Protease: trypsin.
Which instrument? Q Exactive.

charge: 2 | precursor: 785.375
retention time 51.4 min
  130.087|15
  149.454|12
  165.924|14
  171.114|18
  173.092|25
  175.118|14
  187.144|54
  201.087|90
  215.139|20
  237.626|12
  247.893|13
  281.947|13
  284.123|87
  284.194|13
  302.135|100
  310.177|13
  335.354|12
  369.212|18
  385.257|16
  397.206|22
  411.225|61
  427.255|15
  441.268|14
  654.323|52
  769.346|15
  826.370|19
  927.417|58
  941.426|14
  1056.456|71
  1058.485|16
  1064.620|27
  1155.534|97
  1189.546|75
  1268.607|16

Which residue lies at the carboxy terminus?
Lysine (K).

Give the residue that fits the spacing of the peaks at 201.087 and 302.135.
Gap 101.048: threonine (T), residue mass 101.048.

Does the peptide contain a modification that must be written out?
Nope.

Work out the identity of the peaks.
y2 +YK (310.177), y3 +T (411.225), y5 +GW (654.323), y6 +D (769.346), y7 +G (826.370), y8 +T (927.417), y9 +E (1056.456), y10 +V (1155.534), y11 +I (1268.607), b2 +AE (201.087), b3 +T (302.135), y1-NH3 (130.087), b3-H2O (284.123), b4-H2O (397.206), a2 (173.092), internal TI-CO (187.144), internal TI (215.139)

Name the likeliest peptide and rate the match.
AETIVETGDGWTYK
Confidence in the match: confident
Alternatives: none

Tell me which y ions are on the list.
y2, y3, y5, y6, y7, y8, y9, y10 and y11.